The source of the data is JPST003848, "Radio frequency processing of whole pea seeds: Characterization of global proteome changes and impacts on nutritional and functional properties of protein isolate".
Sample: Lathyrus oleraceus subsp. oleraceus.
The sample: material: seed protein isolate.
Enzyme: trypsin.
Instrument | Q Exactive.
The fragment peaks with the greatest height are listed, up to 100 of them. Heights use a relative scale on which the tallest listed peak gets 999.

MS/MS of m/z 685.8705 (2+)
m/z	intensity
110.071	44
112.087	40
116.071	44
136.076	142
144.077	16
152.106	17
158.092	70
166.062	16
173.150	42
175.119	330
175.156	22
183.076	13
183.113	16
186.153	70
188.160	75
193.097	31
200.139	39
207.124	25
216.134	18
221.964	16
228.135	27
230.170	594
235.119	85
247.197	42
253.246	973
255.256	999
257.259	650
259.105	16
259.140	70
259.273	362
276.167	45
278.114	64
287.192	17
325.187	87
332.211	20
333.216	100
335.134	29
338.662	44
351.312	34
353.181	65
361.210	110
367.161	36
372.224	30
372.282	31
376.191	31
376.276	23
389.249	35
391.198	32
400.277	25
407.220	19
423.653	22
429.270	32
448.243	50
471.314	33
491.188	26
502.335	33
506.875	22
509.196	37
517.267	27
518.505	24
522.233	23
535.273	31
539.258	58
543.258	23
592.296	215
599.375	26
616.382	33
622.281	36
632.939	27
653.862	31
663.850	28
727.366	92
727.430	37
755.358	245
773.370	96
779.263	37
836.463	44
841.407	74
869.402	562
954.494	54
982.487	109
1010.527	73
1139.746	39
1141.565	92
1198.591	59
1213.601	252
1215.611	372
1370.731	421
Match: (tmt)-MSSGYNILTR 0.99
Elemental formula: C56[13C]4H100N15[15N]O18S
Bonds covered: 9 of 9
Protein match: Proteasome subunit beta (KIW84_057504, A0A9D4X3D1)
Organism: Pisum sativum
Order taken from the database: none
Peak labels:
230.170	intact tag
869.402	b6
1370.731	parent
175.119	y1
755.358	b5
592.296	b4
136.076	immonium Y
361.210	b1
982.487	b7
333.216	a1
727.366	a5
841.407	a6
1010.527	y9
259.140	y2-17
158.092	y1-17
954.494	a7
448.243	b2
276.167	y2
836.463	y7
112.087	immonium R-17
389.249	y3
616.382	y5
502.335	y4
391.198	int. YNI
535.273	b3
372.224	y3-17
335.134	int. GYN
517.267	b3-18